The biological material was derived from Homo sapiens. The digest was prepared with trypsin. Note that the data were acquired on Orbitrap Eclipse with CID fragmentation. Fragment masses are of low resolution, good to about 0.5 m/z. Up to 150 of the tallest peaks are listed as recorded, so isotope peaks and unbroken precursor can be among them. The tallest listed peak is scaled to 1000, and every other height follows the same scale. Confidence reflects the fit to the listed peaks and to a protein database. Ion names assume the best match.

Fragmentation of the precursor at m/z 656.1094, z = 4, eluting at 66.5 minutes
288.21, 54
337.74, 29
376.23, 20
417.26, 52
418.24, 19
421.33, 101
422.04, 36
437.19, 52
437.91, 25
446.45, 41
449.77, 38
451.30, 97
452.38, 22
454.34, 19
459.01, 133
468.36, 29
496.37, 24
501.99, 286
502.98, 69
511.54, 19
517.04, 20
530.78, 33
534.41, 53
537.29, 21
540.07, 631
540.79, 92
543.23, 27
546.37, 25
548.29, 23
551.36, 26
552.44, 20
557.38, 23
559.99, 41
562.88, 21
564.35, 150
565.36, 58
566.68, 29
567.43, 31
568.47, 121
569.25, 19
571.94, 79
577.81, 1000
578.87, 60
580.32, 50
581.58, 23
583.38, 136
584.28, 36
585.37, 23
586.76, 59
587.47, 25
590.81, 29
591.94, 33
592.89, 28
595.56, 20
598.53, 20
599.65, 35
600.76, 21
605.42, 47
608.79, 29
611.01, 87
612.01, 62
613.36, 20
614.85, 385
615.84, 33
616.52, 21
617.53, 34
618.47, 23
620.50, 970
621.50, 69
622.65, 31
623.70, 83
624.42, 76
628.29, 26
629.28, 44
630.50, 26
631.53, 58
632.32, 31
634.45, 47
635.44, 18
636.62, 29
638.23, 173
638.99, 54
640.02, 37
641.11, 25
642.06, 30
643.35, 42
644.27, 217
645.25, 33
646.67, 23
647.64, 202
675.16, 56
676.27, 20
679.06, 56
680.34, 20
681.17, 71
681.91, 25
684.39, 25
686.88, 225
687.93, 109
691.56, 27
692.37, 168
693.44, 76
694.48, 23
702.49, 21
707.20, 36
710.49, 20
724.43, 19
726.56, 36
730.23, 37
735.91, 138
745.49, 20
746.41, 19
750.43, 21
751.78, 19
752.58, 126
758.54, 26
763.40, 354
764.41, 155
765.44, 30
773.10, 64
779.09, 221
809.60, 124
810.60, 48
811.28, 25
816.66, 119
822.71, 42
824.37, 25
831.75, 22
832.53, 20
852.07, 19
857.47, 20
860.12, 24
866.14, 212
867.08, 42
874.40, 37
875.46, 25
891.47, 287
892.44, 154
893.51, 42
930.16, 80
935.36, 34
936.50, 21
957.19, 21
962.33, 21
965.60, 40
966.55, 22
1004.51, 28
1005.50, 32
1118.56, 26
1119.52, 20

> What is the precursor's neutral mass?
It is 2620.408 Da, since (m/z − 1.00728) × 4 gives that value.

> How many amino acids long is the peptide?
16 residues in total.

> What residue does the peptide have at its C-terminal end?
R, that is, arginine.

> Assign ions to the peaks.
y2 = 288.21 | y3 = 417.26 | y4 = 564.35 | y5 = 692.37 | y6 = 763.40 | y7 = 891.47 | y8 = 1004.51 | y9 = 1118.56 | b7++ = 752.58 | b8++ = 809.60 | b8+++ = 540.07 | b9++ = 866.14 | b9+++ = 577.81 | b10++ = 930.16 | b10+++ = 620.50 | b11+++ = 644.27 | b12+++ = 686.88 | b13+++ = 735.91 | b14+++ = 779.09 | b15+++ = 816.66 | y3 isotope = 418.24 | y4 isotope = 565.36 | y5 isotope = 693.44 | y6 isotope = 764.41 | y7 isotope = 892.44 | y9 isotope = 1119.52

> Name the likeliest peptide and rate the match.
[TMTpro]-EHK[TMTpro]EEIENLQAQFELR, probability 0.99

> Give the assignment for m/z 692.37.
What appears at m/z 692.37 is y5, namely the last 5 residues (QFELR), charge 1+.

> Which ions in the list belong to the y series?
y2, y3, y4, y5, y6, y7, y8 and y9.

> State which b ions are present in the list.
b7, b8, b9, b10, b11, b12, b13, b14 and b15.